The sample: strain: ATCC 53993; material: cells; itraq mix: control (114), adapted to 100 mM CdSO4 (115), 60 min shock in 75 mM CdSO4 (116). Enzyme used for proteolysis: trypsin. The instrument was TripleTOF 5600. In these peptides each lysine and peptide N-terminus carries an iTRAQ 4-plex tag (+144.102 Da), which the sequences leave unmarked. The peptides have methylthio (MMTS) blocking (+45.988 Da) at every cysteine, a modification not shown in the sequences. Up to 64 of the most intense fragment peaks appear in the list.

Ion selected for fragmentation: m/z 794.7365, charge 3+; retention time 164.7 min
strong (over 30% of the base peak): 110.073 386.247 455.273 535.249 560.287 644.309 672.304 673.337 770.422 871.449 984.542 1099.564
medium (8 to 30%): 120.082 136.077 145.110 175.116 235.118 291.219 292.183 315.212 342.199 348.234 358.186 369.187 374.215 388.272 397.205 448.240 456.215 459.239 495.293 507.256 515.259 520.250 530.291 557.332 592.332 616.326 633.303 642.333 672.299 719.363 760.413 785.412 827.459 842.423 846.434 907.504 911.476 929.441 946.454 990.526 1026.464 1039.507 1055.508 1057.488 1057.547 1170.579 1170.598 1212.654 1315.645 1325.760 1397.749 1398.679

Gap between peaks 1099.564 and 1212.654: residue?
Peak-to-peak difference 113.090; matches leucine or isoleucine (L/I), residue mass 113.084.

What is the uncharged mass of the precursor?
The m/z less the proton mass (1.00728), all multiplied by 3, is 2381.188 Da.

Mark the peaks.
175.116 y1 +R
374.215 y4 +AAG
560.287 y6 +GE
770.422 y8 +PL
871.449 y9 +T
984.542 y10 +L
1099.564 y11 +D
1212.654 y12 +L
1325.760 y13 +L
315.212 b2 +GI
386.247 b3 +A
535.249 b4 +C
672.304 b5 +H
842.423 b7 +IG
929.441 b8 +S
1057.488 b9 +Q
1170.579 b10 +L
642.333 b11²⁺ +L
1398.679 b12 +D
456.215 b8-H2O²⁺
1039.507 b9-H2O
520.250 b9-H2O²⁺
846.434 b15-H2O²⁺
644.309 a5
342.199 internal LLD
397.205 internal PLGE
110.073 H immonium
145.110 whole tag

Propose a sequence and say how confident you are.
GIACHIGSQLLDLTPLGEAAGR
Posterior probability: 0.99

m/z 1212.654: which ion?
At m/z 1212.654 the ion is y12, which denotes the last 12 residues (LDLTPLGEAAGR), charge 1+.

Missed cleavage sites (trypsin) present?
None present.

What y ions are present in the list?
y1, y4, y6, y8, y9, y10, y11, y12 and y13.

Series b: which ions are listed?
b2, b3, b4, b5, b7, b8, b9, b10, b11 and b12.